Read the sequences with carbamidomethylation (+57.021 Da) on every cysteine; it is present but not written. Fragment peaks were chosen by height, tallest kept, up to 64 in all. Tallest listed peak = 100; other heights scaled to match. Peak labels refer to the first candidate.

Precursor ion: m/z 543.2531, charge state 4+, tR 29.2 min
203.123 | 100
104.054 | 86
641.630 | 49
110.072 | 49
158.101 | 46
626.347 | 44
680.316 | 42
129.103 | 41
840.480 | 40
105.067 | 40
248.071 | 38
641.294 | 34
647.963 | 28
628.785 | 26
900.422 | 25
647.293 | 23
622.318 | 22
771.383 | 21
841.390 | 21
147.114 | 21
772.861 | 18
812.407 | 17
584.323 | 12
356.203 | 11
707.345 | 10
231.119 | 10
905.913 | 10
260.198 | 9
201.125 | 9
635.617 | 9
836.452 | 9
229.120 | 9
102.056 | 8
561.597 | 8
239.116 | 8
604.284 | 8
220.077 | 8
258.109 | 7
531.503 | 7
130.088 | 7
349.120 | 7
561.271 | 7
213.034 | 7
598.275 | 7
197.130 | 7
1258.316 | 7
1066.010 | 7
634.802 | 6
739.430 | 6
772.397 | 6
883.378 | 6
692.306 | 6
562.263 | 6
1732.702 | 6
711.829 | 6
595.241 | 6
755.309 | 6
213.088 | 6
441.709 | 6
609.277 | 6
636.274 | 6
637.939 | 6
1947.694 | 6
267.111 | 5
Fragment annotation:
102.056 → imm E
104.054 → imm M
110.072 → imm H
129.103 → y(1)-H2O+
130.088 → y(1)-NH3+
147.114 → y(1)+
201.125 → int. VE-CO
203.123 → a(2)+
229.120 → int. VE
231.119 → b(2)+
239.116 → int. EH-CO
258.109 → int. EQ
260.198 → y(2)+
267.111 → int. EH
441.709 → y(7)-H2O++
561.271 → y(13)+++
604.284 → y(14)+++
647.293 → y(15)+++
680.316 → y(16)+++
707.345 → y(11)++
771.383 → y(6)+
772.861 → y(12)++
841.390 → y(13)++
900.422 → y(7)+
905.913 → y(14)++
Putative IDs:
1. MVEEHMEQQKENMEHLK - almost certain
Mods: none
Elemental formula: C89H144N26O31S3
Monoisotopic mass: 2168.9653 Da
Error: +8.3 ppm
Share of listed intensity explained: 49%
Backbone bonds with an ion: 10 of 16
Species: Homo sapiens
Order not fixed by the main ion series: E7-K10, N12-H15

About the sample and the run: Source organism: Homo sapiens. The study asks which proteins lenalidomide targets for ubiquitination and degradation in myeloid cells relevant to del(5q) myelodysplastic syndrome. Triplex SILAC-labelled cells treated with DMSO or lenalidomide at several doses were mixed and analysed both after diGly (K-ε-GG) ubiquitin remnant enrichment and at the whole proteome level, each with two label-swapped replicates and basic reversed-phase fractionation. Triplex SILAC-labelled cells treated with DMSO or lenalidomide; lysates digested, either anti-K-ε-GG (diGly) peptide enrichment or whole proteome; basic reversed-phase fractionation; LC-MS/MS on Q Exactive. Sample conditions: extract: whole proteome; method: triplex SILAC (light/medium/heavy), basic reversed-phase fractionation, Q Exactive; silac mix: light DMSO, medium lenalidomide 1 uM, heavy lenalidomide 10 uM; fraction: 17. Proteins were digested with trypsin. The data were collected using HCD fragmentation.